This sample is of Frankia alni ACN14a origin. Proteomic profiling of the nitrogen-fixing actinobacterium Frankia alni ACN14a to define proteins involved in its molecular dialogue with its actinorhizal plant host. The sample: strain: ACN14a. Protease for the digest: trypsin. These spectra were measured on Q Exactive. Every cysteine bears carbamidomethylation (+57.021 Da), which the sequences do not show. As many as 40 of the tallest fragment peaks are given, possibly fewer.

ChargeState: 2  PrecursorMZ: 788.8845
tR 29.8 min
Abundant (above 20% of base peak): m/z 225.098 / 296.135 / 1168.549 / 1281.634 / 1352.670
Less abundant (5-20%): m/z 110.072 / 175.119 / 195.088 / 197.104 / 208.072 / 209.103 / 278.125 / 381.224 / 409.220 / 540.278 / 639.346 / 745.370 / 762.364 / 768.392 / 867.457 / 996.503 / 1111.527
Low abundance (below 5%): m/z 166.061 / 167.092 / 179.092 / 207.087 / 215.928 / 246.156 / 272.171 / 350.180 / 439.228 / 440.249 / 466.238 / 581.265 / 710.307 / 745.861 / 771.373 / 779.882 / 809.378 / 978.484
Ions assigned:
* 175.119 = y1
* 439.228 = y3
* 540.278 = y4
* 639.346 = y5
* 768.392 = y6
* 867.457 = y7
* 996.503 = y8
* 1111.527 = y9
* 1168.549 = y10
* 1281.634 = y11
* 1352.670 = y12
* 745.370 = y13^2
* 225.098 = b2
* 296.135 = b3
* 409.220 = b4
* 466.238 = b5
* 581.265 = b6
* 710.307 = b7
* 809.378 = b8
* 978.484 = y8-18
* 207.087 = b2-18
* 278.125 = b3-18
* 197.104 = a2
* 381.224 = a4
* 779.882 = precursor-18^2
* 209.103 = int(HA)
* 110.072 = H immonium
Peptide candidates: {"SHAIGDEVEVTYTR": "confident, 99%"}
Modifications: none; Intensity explained: 89%